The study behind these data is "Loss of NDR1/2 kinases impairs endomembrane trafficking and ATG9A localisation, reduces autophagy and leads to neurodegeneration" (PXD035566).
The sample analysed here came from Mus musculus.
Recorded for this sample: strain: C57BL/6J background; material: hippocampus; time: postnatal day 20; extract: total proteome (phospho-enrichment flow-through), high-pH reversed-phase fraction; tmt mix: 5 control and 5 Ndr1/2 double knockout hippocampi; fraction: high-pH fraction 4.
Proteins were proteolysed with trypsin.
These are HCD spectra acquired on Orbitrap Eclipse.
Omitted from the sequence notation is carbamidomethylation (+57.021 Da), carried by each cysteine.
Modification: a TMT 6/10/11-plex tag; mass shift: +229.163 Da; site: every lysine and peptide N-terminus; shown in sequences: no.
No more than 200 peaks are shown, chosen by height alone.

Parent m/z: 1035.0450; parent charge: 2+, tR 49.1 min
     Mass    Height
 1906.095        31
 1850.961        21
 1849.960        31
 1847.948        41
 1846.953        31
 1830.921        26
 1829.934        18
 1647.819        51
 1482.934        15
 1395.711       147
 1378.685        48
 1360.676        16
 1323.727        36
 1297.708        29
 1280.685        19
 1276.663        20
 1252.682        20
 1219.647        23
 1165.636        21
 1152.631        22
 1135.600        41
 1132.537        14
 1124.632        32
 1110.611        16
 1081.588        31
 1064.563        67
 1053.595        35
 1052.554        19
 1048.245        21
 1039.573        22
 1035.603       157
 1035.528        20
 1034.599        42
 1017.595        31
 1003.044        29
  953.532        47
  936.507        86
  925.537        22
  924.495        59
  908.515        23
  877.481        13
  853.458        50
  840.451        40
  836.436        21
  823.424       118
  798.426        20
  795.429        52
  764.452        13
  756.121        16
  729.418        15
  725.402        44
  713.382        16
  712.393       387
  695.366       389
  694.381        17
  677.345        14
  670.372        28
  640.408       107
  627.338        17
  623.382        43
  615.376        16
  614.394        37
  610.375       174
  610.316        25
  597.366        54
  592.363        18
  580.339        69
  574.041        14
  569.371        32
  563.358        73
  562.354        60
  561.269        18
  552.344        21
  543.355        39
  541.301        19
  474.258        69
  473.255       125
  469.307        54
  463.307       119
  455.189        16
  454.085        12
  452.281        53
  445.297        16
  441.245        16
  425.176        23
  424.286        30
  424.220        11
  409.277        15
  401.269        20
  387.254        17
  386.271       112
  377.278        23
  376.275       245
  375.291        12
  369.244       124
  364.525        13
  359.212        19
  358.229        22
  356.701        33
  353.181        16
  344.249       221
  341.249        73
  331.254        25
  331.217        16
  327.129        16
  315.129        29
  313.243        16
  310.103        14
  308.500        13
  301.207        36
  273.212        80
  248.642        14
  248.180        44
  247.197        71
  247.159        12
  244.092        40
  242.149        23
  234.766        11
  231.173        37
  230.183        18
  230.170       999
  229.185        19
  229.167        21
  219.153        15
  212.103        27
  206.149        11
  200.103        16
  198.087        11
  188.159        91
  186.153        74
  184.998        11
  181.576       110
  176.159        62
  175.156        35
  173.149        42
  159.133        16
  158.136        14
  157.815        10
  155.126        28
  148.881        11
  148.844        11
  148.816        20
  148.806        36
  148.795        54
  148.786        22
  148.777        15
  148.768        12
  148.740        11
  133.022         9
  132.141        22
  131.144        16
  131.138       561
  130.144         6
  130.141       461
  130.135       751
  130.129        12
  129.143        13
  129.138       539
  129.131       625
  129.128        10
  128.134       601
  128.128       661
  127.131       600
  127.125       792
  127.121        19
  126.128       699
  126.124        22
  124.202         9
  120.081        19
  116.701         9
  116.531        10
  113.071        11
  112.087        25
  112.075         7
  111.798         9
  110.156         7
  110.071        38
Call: RM[Oxidation]QDQLQAQDFSK [probable, 90%]
PTMs: oxidation on M2
Elemental formula: C82[13C]8H147N23[15N]2O28S
Calculated mass: 2068.0777 Da
Error: -1.1 ppm
Share of listed intensity explained: 66%
Source protein: EH domain-containing protein 3 (Ehd3, Q9QXY6)
Neutral mass: 2068.075 Da
Order not shown by the fragments: M2-Q5
Fragment ions: y1 (376.275); y2 (463.307); y3 (610.375); y4 (725.402); y5 (853.458); y6 (924.495); y7 (1052.554); y8 (1165.636); b1 (386.271); y2-H2O (445.297); y3-H2O (592.363); y5-NH3 (836.436); y9-NH3 (1276.663); b2-CH4SO (469.307); b3-CH4SO (597.366); b4-CH4SO (712.393); b5-CH4SO (840.451); b6-CH4SO (953.532); b7-CH4SO (1081.588); b8-CH4SO (1152.631); b9-CH4SO (1280.685); b10-CH4SO (1395.711); precursor-CH4SO^2 (1003.044); imm. R-NH3 (112.087); imm. F (120.081); whole tag (230.170); reporter (126.124); reporter (126.128); reporter (127.121); reporter (127.125); reporter (127.131); reporter (128.128); reporter (128.134); reporter (129.128); reporter (129.131); reporter (129.138); reporter (129.143); reporter (130.129); reporter (130.135); reporter (130.141); reporter (130.144); reporter (131.138); reporter (131.144); reporter isotope (132.141); whole tag isotope (231.173); y1 isotope (377.278)